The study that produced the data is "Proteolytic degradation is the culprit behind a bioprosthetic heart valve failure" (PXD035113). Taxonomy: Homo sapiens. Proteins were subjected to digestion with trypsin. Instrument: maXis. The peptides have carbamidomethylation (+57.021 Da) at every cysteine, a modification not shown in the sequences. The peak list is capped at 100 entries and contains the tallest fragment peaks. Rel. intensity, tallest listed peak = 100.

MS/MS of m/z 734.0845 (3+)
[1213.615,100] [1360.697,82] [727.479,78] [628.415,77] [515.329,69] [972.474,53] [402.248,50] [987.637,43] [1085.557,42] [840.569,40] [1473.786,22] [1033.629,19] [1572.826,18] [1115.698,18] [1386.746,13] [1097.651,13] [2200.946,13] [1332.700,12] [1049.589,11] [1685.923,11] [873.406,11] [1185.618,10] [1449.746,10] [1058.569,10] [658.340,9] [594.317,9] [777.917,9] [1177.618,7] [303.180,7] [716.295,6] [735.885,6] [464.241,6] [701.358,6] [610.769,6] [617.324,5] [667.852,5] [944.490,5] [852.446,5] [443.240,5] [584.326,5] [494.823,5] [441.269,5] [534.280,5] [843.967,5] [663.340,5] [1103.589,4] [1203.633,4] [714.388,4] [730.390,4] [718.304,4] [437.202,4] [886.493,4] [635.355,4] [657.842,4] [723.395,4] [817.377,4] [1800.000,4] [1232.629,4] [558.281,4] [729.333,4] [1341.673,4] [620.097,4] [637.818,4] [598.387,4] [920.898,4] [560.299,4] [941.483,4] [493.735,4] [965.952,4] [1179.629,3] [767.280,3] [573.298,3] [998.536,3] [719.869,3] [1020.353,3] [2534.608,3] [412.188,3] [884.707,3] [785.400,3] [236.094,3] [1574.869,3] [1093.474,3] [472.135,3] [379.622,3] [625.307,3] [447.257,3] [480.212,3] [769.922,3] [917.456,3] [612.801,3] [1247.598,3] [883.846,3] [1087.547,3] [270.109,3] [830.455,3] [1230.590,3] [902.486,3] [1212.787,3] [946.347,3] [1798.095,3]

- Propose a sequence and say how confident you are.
  #1 SAGSRIEDGVLQFLVLLVAGR	confident

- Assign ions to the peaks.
  1213.615: b_12, 1360.697: b_13, 727.479: y_7, 628.415: y_6, 515.329: y_5, 972.474: b_10, 402.248: y_4, 987.637: y_9, 1085.557: b_11, 840.569: y_8, 1473.786: b_14, 1572.826: b_15, 1115.698: y_10, 1332.700: a_13, 1685.923: b_16, 873.406: b_9, 1185.618: a_12, 777.917: b_15-H2O^2, 303.180: y_3, 701.358: b_7, 534.280: b_11-H2O^2, 437.202: b_9^2